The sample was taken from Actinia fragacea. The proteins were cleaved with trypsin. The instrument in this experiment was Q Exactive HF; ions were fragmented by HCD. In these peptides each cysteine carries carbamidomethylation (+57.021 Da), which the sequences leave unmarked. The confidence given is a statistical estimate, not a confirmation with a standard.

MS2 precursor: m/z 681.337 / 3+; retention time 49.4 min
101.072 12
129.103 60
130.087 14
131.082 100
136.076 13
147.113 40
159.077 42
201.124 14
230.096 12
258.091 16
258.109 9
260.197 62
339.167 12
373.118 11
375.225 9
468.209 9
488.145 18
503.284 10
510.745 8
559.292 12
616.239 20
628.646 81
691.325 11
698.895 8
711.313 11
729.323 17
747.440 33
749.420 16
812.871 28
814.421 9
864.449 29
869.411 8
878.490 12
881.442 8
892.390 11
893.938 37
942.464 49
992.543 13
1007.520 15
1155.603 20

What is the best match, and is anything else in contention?
SAPCDDKIYKDFVQDLK (99%)

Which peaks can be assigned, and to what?
101.072 Imm-Q, 129.103 y1-H2O, 130.087 y1-NH3, 131.082 a2, 136.076 Imm-Y, 147.113 y1, 159.077 b2, 230.096 internal-PC-CO, 258.091 internal-PC, 260.197 y2, 373.118 internal-PCD, 375.225 y3, 488.145 internal-PCDD, 503.284 y4, 616.239 internal-PCDDK, 628.646 y15^3+, 698.895 y11^2+, 729.323 internal-PCDDKI, 749.420 y6, 864.449 y7, 893.938 y14^2+, 942.464 y15^2+, 992.543 y8, 1155.603 y9